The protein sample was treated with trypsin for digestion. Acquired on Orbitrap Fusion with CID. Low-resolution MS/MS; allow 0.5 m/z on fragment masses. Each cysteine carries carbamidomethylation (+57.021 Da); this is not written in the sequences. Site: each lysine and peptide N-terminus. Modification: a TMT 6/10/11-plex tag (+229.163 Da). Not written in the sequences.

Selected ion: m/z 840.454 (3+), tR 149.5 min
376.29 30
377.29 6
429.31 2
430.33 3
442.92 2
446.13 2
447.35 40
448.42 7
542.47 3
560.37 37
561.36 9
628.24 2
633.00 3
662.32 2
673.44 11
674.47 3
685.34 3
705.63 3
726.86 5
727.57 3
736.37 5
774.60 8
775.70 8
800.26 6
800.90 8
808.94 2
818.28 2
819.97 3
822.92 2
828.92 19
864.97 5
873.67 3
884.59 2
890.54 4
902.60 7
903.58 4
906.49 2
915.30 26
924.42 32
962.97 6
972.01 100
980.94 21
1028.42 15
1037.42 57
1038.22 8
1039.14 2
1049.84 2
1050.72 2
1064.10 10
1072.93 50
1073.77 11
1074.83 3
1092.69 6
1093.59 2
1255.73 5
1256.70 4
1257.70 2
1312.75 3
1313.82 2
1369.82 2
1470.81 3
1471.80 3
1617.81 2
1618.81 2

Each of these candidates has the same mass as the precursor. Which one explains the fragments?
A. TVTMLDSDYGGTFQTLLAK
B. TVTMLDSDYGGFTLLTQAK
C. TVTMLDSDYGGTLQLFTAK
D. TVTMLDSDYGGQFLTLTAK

A, TVTMLDSDYGGTFQTLLAK.

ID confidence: 0.99
Explained peaks:
b_17 2+ 1037.42
b_18 2+ 1072.93
y_2 447.35
y_3 560.37
b_15 2+ 924.42
y_1 376.29
b_15-H2O 2+ 915.30
b_16 2+ 980.94
y_4 673.44
y_3 13C 561.36
y_5 774.60
y_6 902.60
y_2 13C 448.42
b_8 1092.69
y_1 13C 377.29
b_9 1255.73
b_12-H2O 2+ 726.86
b_6 890.54
y_6 13C 903.58
b_9 13C 1256.70
b_12 13C 1471.80
b_12 1470.81
y_4 13C 674.47
y_10 2+ 633.00
b_11 2+ 685.34
b_10 1312.75
y_3-H2O 542.47
y_6-H2O 884.59
y_7 1049.84
b_8 13C 1093.59
y_2-H2O 429.31
b_11 1369.82
y_7 13C 1050.72
b_10 13C 1313.82
b_13 1617.81
b_4 662.32